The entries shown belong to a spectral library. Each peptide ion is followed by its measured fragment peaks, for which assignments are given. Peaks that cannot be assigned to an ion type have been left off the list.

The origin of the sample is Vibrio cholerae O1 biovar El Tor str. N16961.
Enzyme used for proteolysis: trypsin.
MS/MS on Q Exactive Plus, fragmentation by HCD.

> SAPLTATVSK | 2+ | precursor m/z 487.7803
m/z 129.101 (I 830) [y1-H2O+]; m/z 131.081 (I 431) [a2+]; m/z 147.112 (I 159) [y1+]; m/z 159.075 (I 150) [b2+]; m/z 234.144 (I 219) [y2+]
m/z 408.743 (I 239) [y8++]; m/z 606.340 (I 999) [y6+]; m/z 719.424 (I 209) [y7+]; m/z 816.475 (I 220) [y8+]
P(correct): 0.99

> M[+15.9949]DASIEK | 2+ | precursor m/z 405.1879
m/z 102.055 (I 189) [Imm-E]; m/z 129.102 (I 910) [y1-H2O+]; m/z 130.086 (I 548) [y1-NH3+]; m/z 147.112 (I 999) [y1+]; m/z 199.069 (I 127) [b2-CH4SO+]
m/z 258.143 (I 424) [y2-H2O+]; m/z 263.067 (I 159) [b2+]; m/z 270.106 (I 108) [b3-CH4SO+]; m/z 276.153 (I 377) [y2+]; m/z 334.104 (I 86) [b3+]
m/z 373.188 (I 555) [precursor-CH4SO++]; m/z 387.188 (I 211) [DASI internal]; m/z 389.237 (I 151) [y3+]; m/z 476.269 (I 377) [y4+]; m/z 547.307 (I 398) [y5+]
m/z 662.330 (I 340) [y6+]
P(correct): 0.99

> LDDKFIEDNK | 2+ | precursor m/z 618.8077
m/z 102.055 (I 40) [Imm-E]; m/z 120.080 (I 48) [Imm-F]; m/z 129.102 (I 999) [y1-H2O+]; m/z 130.086 (I 85) [y1-NH3+]; m/z 147.112 (I 128) [y1+]
m/z 201.122 (I 83) [a2+]; m/z 229.117 (I 65) [b2+]; m/z 244.128 (I 157) [y2-NH3+]; m/z 261.155 (I 270) [y2+]; m/z 344.143 (I 43) [b3+]
m/z 359.154 (I 44) [y3-NH3+]; m/z 376.180 (I 75) [y3+]; m/z 391.196 (I 35) [DKF internal]; m/z 447.236 (I 31) [y7++]; m/z 472.241 (I 44) [b4+]
m/z 487.209 (I 34) [y4-H2O+]; m/z 488.201 (I 31) [y4-NH3+]; m/z 504.752 (I 52) [y8++]; m/z 505.221 (I 112) [y4+]; m/z 562.260 (I 46) [y9++]
m/z 601.288 (I 120) [b5-H2O+]; m/z 732.391 (I 61) [b6+]; m/z 748.347 (I 77) [y6-NH3+]; m/z 765.374 (I 286) [y6+]; m/z 861.434 (I 30) [b7+]
m/z 875.445 (I 44) [y7-H2O+]; m/z 893.472 (I 42) [y7+]; m/z 976.462 (I 58) [b8+]; m/z 1008.498 (I 75) [y8+]; m/z 1123.521 (I 59) [y9+]
P(correct): 0.99

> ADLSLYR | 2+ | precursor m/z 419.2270
m/z 136.076 (I 178) [Imm-Y]; m/z 158.091 (I 38) [y1-NH3+]; m/z 159.075 (I 194) [a2+]; m/z 173.128 (I 52) [LS-CO internal]; m/z 175.118 (I 167) [y1+]
m/z 187.070 (I 224) [b2+]; m/z 201.122 (I 110) [LS internal]; m/z 321.154 (I 94) [y2-NH3+]; m/z 338.181 (I 140) [y2+]; m/z 451.263 (I 300) [y3+]
m/z 521.270 (I 32) [y4-NH3+]; m/z 538.296 (I 999) [y4+]; m/z 651.379 (I 596) [y5+]; m/z 766.406 (I 253) [y6+]
P(correct): 0.99